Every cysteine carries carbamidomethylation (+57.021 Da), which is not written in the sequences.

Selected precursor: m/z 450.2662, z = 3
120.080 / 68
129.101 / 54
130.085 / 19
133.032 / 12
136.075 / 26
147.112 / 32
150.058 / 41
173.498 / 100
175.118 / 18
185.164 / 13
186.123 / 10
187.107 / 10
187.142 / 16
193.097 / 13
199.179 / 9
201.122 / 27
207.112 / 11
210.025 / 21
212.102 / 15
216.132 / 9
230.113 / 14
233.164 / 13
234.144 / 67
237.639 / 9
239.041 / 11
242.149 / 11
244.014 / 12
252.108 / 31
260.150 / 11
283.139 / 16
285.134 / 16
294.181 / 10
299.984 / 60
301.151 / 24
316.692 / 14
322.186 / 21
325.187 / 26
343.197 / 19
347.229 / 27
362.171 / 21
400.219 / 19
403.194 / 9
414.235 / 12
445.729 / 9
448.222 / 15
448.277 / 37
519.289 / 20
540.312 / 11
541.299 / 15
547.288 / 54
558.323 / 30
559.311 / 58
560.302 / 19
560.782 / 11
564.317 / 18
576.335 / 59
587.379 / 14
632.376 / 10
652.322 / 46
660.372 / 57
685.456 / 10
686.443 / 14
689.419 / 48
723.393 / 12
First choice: GKDVFIIQTISK
Probability: 99%
Modified residues: none
Elemental formula: C62H105N15O18
Calculated mass: 1347.7762 Da
Explained intensity: 53%
Backbone bonds with an ion: 10 of 11
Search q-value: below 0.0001
Order taken from the database: G1-K2
Explained peaks: 120.080: imm F; 234.144: y2; 576.335: y5; 559.311: y5-NH3; 660.372: b6; 129.101: y1-H2O; 547.288: b5; 689.419: y6; 448.277: y4; 147.112: y1; 558.323: b10²⁺; 201.122: internal IS; 347.229: y3; 301.151: b3; 362.171: internal DVF; 519.289: a5; 343.197: internal KDV; 130.085: y1-NH3; 400.219: b4; 283.139: b3-H2O; 212.102: internal QT-H2O; 230.113: internal QT; 242.149: internal IQ; 632.376: a6; 186.123: b2; 216.132: y2-H2O

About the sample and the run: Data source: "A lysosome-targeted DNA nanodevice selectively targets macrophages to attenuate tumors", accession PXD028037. The sample was obtained from Mus musculus. The proteins underwent trypsin digestion. Instrument: Orbitrap Fusion Lumos (fragmentation by HCD).